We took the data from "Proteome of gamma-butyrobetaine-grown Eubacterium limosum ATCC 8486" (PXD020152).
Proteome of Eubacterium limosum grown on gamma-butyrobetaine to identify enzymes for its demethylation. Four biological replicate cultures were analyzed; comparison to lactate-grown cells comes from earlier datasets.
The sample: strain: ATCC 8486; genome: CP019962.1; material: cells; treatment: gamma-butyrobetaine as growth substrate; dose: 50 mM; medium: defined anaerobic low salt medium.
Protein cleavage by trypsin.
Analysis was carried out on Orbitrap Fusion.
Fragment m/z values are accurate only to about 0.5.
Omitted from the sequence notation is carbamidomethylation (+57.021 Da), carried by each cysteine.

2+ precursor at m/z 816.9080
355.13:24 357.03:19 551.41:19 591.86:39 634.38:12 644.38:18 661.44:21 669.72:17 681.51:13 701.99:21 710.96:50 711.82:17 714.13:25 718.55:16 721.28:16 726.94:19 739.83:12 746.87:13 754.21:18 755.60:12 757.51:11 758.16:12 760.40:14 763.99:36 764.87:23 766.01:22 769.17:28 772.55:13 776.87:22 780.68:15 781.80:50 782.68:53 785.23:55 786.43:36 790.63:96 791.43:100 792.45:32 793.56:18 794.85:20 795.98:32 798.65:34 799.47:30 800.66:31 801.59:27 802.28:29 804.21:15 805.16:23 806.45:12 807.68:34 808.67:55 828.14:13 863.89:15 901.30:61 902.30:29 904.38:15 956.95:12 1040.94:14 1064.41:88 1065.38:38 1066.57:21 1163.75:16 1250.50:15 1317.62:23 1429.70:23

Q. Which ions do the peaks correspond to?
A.
y8 901.30
y9 +Y 1064.41
y11 +SV 1250.50
y12++ +A 661.44
y13++ +V 710.96
y14++ +V 760.40
b9 904.38
b13 1429.70
a4 355.13
prec-H2O++ 807.68
prec-NH3++ 808.67
y8 isotope 902.30
y9 isotope 1065.38

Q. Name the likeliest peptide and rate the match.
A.
  IVVASVYGDCHDIGK, 99%

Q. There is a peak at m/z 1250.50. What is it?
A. m/z 1250.50 is labelled y11, which refers to the last 11 residues (SVYGDCHDIGK), charge 1+.

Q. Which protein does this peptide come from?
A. Cobalamin-binding protein (B2M23_05770, A0AAC9W1W5), residues 90 to 104; it is shared, with other genes numbering 1.

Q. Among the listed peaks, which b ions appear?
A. b9 and b13.